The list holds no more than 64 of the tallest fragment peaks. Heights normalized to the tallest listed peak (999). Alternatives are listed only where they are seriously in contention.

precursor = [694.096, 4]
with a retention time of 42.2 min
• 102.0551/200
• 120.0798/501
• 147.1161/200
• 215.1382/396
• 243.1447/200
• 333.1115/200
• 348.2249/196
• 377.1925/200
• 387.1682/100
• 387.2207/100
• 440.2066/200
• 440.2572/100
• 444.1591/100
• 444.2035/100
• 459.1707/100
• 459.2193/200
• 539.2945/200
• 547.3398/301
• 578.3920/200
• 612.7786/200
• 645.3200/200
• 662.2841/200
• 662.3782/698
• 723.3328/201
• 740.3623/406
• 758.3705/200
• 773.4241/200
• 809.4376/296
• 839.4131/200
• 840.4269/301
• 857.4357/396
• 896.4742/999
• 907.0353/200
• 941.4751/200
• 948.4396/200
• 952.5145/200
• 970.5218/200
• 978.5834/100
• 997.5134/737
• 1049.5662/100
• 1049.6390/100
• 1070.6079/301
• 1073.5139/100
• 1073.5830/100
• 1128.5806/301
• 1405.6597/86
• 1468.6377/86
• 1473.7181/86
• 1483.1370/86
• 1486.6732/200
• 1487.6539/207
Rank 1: ELTNVGGSVLVFANDEMTSFDLSSLK
Confidence: 0.90
Calculated mass: 2772.3528 Da
Matched intensity: 55%
Backbone bonds with an ion: 10 of 25
Fragment ions:
y8+ 896.4742
y9+ 997.5134
y6+ 662.3782
F immonium 120.0798
b8-H2O+ 740.3623
a2+ 215.1382
b9+ 857.4357
y5+ 547.3398
y10+ 1128.5806
y7+ 809.4376
a1+ 102.0551
b4-H2O+ 440.2066
b8+ 758.3705
b9-H2O+ 839.4131
b10-H2O+ 952.5145
b10+ 970.5218
y13+ 1486.6732
y13-H2O+ 1468.6377

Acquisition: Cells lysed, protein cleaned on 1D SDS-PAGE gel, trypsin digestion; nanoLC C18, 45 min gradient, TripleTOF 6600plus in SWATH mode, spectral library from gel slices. Recorded for this sample: organism: Schwanniomyces etchellsii; strain: CECT 11406; material: yeast cells. Peptides were generated by digestion with trypsin. The spectra were recorded on TripleTOF 6600+.